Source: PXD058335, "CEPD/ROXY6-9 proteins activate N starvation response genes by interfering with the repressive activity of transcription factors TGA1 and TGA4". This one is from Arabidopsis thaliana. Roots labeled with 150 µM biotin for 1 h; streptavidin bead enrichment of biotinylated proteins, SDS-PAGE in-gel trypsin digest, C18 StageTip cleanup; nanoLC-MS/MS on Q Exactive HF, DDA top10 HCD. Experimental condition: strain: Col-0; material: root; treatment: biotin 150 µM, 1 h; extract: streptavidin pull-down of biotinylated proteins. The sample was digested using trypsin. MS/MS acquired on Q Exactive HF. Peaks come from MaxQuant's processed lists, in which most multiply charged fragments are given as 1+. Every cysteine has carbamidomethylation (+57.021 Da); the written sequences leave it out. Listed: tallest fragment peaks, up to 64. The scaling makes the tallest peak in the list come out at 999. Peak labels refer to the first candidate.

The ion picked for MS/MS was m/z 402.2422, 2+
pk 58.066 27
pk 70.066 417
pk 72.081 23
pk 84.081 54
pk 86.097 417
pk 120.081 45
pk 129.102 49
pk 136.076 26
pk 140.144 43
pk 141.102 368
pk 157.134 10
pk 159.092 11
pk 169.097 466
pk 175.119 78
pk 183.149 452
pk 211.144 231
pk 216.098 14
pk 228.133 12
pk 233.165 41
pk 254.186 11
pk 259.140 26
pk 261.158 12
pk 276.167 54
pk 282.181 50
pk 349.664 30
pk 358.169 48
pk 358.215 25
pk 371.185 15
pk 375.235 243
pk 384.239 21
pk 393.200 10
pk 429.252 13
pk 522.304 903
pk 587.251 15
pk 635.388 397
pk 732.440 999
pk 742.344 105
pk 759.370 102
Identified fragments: 70.066 = imm(P); 72.081 = imm(V); 86.097 = imm(L/I); 120.081 = imm(F); 141.102 = a2; 169.097 = b2; 175.119 = y1; 183.149 = internal-PI-CO; 211.144 = internal-PI; 233.165 = internal-IF-CO; 254.186 = a3; 259.140 = y2-NH3; 261.158 = internal-IF; 276.167 = y2; 282.181 = b3; 358.215 = internal-PIF; 375.235 = y3; 429.252 = b4; 522.304 = y4; 635.388 = y5; 732.440 = y6
Best match: APIFVTR
Probability correct: 0.99
Elemental formula: C38H62N10O9
Monoisotopic mass: 802.4701 Da
Precursor error: -0.3 ppm
Intensity explained: 90%
Species: Arabidopsis thaliana
Neutral mass: 802.470 Da
Stretches of unproven order: none